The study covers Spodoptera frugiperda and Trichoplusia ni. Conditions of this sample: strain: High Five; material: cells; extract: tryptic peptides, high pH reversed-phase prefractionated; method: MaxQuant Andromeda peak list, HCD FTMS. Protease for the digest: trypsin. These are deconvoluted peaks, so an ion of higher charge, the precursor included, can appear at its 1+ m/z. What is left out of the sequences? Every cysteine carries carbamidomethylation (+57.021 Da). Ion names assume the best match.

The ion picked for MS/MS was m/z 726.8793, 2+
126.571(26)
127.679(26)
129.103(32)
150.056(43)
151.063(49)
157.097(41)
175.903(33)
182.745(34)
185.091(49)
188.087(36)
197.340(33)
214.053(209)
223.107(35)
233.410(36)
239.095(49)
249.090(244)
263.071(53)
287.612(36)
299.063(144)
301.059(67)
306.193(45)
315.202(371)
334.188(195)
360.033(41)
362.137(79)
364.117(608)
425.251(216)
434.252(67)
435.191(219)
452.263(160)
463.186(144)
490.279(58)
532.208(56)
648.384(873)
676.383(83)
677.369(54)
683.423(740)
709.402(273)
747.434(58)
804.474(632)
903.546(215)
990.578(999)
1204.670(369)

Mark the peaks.
315.20 → y3
452.26 → y4
648.38 → y6
804.47 → y8
903.55 → y9
990.58 → y10
1204.67 → y12
249.09 → b2
364.12 → b3
463.19 → b4
129.10 → y1-H2O
434.25 → y4-H2O
185.09 → b2-CH4SO
532.21 → b5-H2O
435.19 → a4
157.10 → int VG
263.07 → int M(+15.99)D
334.19 → int PVH
362.14 → int M(+15.99)DV

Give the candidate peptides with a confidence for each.
TM(+15.99)DVSVGVPVHPAK
Estimated probability: 99%

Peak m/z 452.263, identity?
The signal at m/z 452.263 corresponds to y4, namely the last 4 residues (HPAK), charge 1+.